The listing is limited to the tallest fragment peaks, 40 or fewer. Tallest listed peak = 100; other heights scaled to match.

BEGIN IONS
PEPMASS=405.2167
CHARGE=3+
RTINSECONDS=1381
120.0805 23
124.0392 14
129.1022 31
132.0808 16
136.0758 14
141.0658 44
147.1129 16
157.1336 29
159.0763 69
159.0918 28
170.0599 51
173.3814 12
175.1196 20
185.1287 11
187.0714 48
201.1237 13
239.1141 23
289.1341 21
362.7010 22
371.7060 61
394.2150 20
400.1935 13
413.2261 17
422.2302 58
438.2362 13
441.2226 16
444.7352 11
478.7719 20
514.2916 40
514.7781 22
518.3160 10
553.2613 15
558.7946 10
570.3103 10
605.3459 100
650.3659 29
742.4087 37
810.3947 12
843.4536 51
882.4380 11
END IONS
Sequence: GEAITHSIVMR
Posterior probability: 0.99
Elemental formula: C51H88N16O16S
Mass error: -0.2 ppm
Share of listed intensity explained: 60%
Bonds covered: 7 of 10
From protein: Fructose-1,6-bisphosphatase (glpX, A0A0D8FX58)
Residues: 293-303
Taxon: Ferrimicrobium acidiphilum
Measured neutral mass: 1212.628 Da
Residues the ladder does not order: G1-E2, I8-M10
Assignments: int. AI-CO = 157.1336; a2 = 159.0763; y1 = 175.1196; int. AI = 185.1287; b2 = 187.0714; int. SI = 201.1237; int. TH = 239.1141; y2-NH3 = 289.1341; y6-H2O^2 = 362.7010; y6^2 = 371.7060; y7-H2O^2 = 413.2261; y7^2 = 422.2302; y8^2 = 478.7719; y9^2 = 514.2916; y4 = 518.3160; y5 = 605.3459; y6 = 742.4087; y7 = 843.4536

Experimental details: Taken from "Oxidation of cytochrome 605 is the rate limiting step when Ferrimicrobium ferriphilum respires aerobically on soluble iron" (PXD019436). Origin (species): Ferrimicrobium acidiphilum DSM 19497. The peptides come from proteins digested with trypsin. Instrument: Orbitrap Fusion, HCD.